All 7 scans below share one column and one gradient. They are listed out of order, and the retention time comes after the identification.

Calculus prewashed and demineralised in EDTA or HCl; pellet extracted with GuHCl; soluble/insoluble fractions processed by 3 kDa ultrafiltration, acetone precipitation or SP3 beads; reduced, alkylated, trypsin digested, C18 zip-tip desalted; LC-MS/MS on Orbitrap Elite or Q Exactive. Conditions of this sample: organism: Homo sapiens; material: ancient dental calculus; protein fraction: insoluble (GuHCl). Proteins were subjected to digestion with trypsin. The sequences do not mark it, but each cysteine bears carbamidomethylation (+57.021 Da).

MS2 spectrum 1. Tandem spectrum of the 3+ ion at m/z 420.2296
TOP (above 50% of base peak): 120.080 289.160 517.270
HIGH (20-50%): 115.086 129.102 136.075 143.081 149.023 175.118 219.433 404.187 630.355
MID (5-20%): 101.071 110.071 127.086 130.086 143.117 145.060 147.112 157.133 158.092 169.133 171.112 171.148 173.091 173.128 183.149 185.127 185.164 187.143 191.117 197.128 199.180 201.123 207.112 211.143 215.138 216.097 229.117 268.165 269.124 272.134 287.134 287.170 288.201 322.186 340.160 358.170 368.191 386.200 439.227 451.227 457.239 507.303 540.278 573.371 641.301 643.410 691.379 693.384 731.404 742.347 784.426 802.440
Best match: AASGAVATIIN(deam)NR
P(correct): 98%
Lower-ranked matches: none found
Identified fragments: 115.086 a2; 143.081 b2; 143.117 internal-AV-28; 145.060 internal-SG; 158.092 y1-17; 171.112 internal-AV; 173.091 internal-AT; 175.118 y1; 187.143 internal-TI-28; 197.128 internal-TI-18; 201.123 internal-IN(deam)-28; 215.138 internal-TI; 216.097 internal-ASG; 229.117 internal-IN(deam); 269.124 b4-18; 272.134 y2-17; 287.134 b4; 289.160 y2; 340.160 b5-18; 358.170 b5; 404.187 y3; 439.227 b6-18; 457.239 b6; 517.270 y4; 630.355 y5; 731.404 y6; 784.426 y7-18; 802.440 y7
Recorded at 27.8 min

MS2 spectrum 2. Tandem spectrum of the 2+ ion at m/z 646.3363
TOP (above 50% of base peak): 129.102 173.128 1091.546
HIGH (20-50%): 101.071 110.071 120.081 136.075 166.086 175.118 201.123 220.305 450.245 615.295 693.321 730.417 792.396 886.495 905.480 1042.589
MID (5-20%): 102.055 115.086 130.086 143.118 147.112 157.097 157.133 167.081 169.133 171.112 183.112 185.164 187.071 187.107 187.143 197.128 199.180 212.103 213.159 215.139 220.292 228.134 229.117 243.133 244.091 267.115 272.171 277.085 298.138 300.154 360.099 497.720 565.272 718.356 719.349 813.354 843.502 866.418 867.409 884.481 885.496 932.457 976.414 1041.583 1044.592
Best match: TVGELVQN(deam)QFR
P(correct): 95%
Lower-ranked matches: none found
Identified fragments: 101.071 immonium Q; 102.055 immonium E; 120.081 immonium F; 173.128 a2; 175.118 y1; 183.112 b2-18; 201.123 b2; 300.154 internal-GEL; 450.245 y3; 565.272 y4; 792.396 y6; 905.480 y7; 1091.546 y9
Recorded at 28.7 min

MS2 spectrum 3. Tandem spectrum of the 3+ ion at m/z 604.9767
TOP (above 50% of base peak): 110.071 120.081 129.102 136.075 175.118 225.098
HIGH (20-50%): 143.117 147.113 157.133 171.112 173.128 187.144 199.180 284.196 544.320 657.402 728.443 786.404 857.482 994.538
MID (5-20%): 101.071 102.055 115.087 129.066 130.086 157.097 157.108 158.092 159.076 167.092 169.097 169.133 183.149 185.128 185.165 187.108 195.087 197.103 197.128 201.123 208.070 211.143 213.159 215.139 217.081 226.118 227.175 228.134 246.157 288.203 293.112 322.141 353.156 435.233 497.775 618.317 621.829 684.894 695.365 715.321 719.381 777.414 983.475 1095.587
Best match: SHQAFFTHEALGQIAR
P(correct): 99%
Lower-ranked matches: none found
Identified fragments: 101.071 immonium Q; 102.055 immonium E; 110.071 immonium H; 120.081 immonium F; 143.117 internal-LG-28; 157.108 y1-18; 157.133 internal-AL-28; 158.092 y1-17; 171.112 internal-LG; 175.118 y1; 185.128 internal-AL; 197.103 a2; 225.098 b2; 246.157 y2; 353.156 b3; 497.775 y9^2; 544.320 y5; 621.829 y11^2; 657.402 y6; 695.365 y12^2; 728.443 y7; 786.404 y14-17^2; 857.482 y8; 994.538 y9; 1095.587 y10
Recorded at 27.2 min

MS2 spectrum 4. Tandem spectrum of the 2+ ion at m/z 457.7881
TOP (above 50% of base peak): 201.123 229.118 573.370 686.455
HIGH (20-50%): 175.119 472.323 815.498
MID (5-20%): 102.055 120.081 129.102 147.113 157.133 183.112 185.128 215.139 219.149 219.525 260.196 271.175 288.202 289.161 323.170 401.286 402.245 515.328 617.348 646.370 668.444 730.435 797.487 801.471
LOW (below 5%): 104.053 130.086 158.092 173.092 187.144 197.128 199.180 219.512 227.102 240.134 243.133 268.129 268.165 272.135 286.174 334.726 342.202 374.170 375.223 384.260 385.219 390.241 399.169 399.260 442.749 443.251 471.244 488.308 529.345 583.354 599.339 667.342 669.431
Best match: VQ(deam)LTALLR
P(correct): 99%
Lower-ranked matches: none found
Identified fragments: 157.133 internal-AL-28; 158.092 y1-17; 173.092 internal-TA; 175.119 y1; 185.128 internal-AL; 187.144 internal-LT-28; 197.128 internal-LT-18; 201.123 a2; 215.139 internal-LT; 229.118 b2; 243.133 internal-Q(deam)L; 268.165 internal-LTA-18; 271.175 y2-17; 286.174 internal-LTA; 288.202 y2; 334.726 y6-18^2; 342.202 b3; 384.260 y3-17; 399.260 internal-LTAL; 401.286 y3; 443.251 b4; 472.323 y4; 573.370 y5; 668.444 y6-18; 669.431 y6-17; 686.455 y6; 797.487 y7-18; 815.498 y7
Recorded at 39.2 min

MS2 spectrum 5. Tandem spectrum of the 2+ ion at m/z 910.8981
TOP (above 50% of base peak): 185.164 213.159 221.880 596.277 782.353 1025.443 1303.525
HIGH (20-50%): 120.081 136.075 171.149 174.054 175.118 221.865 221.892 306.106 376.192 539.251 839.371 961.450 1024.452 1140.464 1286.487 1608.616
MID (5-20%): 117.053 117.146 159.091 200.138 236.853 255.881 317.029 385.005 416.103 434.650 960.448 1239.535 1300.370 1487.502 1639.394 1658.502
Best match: IMSWYDNEWGYSNR
P(correct): 90%
Lower-ranked matches: none found
Identified fragments: 136.075 immonium Y; 159.091 immonium W; 175.118 y1; 376.192 y3; 539.251 y4; 596.277 y5; 782.353 y6; 1025.443 y8; 1140.464 y9; 1303.525 y10
Recorded at 40.2 min

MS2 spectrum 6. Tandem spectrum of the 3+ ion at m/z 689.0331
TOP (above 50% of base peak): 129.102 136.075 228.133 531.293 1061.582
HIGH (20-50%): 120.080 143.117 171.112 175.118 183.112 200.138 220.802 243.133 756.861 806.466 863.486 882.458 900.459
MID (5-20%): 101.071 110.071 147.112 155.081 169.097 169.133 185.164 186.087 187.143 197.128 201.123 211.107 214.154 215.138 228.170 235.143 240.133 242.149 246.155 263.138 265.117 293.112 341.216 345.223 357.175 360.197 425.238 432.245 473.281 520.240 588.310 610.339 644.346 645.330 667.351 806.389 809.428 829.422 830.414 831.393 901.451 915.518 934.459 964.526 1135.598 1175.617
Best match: INLEYVSANPTGPVHLGGAR
P(correct): 99%
Lower-ranked matches: none found
Identified fragments: 110.071 immonium H; 136.075 immonium Y; 143.117 internal-LG-28; 155.081 internal-GP; 169.133 internal-PV-28; 171.112 internal-LG; 175.118 y1; 186.087 internal-AN; 197.128 internal-PV; 200.138 a2; 211.107 b2-17; 215.138 internal-LE-28; 228.133 b2; 235.143 internal-YV-28; 243.133 internal-LE; 246.155 y2; 263.138 internal-YV; 265.117 internal-EY-28; 293.112 internal-EY; 341.216 b3; 357.175 internal-NLE; 360.197 y4; 432.245 y9^2; 473.281 y5; 520.240 internal-NLEY; 531.293 y11^2; 588.310 y12^2; 610.339 y6; 667.351 y14^2; 806.466 y8; 863.486 y9; 964.526 y10; 1061.582 y11; 1175.617 y12
Recorded at 36.1 min

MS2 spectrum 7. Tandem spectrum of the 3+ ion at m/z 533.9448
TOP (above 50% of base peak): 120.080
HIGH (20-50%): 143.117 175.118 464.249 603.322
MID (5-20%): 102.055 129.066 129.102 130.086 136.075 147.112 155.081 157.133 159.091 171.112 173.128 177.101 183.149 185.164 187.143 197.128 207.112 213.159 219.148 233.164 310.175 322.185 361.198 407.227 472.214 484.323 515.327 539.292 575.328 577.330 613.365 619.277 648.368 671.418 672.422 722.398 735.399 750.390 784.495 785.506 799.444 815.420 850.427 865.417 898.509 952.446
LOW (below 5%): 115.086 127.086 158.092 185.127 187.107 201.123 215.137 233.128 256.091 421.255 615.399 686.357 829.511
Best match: GFRIQ(deam)FN(deam)SAIGPYK
P(correct): 95%
Lower-ranked matches: none found
Identified fragments: 120.080 immonium F; 127.086 internal-GP-28; 129.102 y1-18; 130.086 y1-17; 136.075 immonium Y; 143.117 internal-IG-28; 147.112 y1; 155.081 internal-GP; 157.133 internal-AI-28; 171.112 internal-IG; 177.101 a2; 185.127 internal-AI; 310.175 y2; 361.198 b3; 407.227 y3; 464.249 y4; 575.328 a5; 577.330 y5; 603.322 b5; 648.368 y6; 722.398 a6; 735.399 y7; 750.390 b6; 850.427 y8; 865.417 b7; 952.446 b8
Recorded at 41.5 min